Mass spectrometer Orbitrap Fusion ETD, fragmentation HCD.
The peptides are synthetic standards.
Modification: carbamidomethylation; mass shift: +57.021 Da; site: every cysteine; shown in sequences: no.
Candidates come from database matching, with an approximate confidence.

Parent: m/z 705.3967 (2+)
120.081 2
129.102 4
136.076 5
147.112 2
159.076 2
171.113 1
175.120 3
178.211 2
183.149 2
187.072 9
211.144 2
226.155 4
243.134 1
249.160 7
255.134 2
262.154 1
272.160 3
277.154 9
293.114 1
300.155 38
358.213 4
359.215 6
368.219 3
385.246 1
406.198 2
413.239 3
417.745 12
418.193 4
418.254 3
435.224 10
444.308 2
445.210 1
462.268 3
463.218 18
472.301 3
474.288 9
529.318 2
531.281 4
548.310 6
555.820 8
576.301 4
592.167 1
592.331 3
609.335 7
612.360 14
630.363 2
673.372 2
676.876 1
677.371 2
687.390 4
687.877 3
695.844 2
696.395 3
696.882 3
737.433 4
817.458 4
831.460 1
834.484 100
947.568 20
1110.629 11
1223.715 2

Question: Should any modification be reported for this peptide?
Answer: No, there is none to report.

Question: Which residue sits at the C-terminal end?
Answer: R (arginine).

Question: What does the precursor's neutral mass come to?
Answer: 1408.779 Da, which is the difference m/z − 1.00728 multiplied by 2.

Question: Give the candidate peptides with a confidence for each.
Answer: GELYLPKFSISR (99%)

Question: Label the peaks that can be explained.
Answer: 120.08 imm. F; 136.08 imm. Y; 159.08 a2; 175.12 y1; 183.15 internal-LP-CO; 187.07 b2; 211.14 internal-LP; 226.16 internal-PK; 243.13 internal-EL; 249.16 internal-LY-CO; 262.15 y2; 272.16 a3; 277.15 internal-LY; 300.16 b3; 358.21 y3-NH3; 406.20 internal-ELY; 417.75 y7 2+; 418.25 y7 2+ iso1; 435.22 a4; 445.21 b4-H2O; 462.27 y4; 463.22 b4; 474.29 y8 2+; 548.31 a5; 555.82 y9 2+; 576.30 b5; 609.34 y5; 612.36 y10 2+; 676.88 y11 2+; 677.37 y11 2+ iso1; 696.40 precursor-H2O 2+; 696.88 precursor-NH3 2+; 737.43 y6; 817.46 y7-NH3; 834.48 y7; 947.57 y8; 1110.63 y9; 1223.72 y10

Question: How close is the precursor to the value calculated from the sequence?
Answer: The m/z should be 705.3930 in theory, so the error is +5.2 ppm.

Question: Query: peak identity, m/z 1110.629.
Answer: The ion observed at m/z 1110.629 is y9. It represents the last 9 residues (YLPKFSISR), charge 1+.

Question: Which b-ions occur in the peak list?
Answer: b2, b3, b4 and b5.

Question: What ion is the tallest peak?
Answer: The peak at m/z 834.484 is the ion y7, which here means the last 7 residues (PKFSISR), charge 1+.